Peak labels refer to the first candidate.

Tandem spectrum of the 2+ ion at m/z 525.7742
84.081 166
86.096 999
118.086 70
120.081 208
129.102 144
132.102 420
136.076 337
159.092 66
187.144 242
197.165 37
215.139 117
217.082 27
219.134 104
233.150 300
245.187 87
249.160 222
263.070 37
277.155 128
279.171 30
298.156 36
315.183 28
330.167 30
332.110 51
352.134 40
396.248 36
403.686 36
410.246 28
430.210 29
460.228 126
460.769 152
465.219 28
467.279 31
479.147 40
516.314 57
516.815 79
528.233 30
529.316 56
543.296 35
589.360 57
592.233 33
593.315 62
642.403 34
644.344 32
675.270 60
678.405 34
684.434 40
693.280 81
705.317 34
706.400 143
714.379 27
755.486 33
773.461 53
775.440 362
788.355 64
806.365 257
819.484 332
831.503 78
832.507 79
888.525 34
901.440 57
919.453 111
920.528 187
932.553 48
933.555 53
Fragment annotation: 86.10: imm L/I, 132.10: y1, 187.14: a2, 215.14: b2, 245.19: y2, 330.17: internal-LSE, 332.11: internal-SED, 479.15: internal-SEDM[Oxidation], 528.23: b5-H2O, 675.27: b6-H2O, 693.28: b6, 788.36: b7-H2O, 806.37: b7, 901.44: b8-H2O, 919.45: b8
Interpretation: TLSEDM[Oxidation]ILL
Match probability: 0.98
Elemental formula: C45H79N9O17S | Monoisotopic mass: 1049.5315 Da | Share of listed intensity explained: 37% | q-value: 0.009 | Organism: Homo sapiens | Precursor neutral mass: 1049.534 Da
Likely interfering peptide: KLFGM[Oxidation]IITI/2 at m/z 526.32, with 233.15: y2, 593.32: b5, 706.40: b6, 819.48: b7, 920.53: b8

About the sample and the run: The sample originates from Homo sapiens. Measurement was carried out with no protease digestion. Data were collected with HCD fragmentation on Orbitrap Fusion.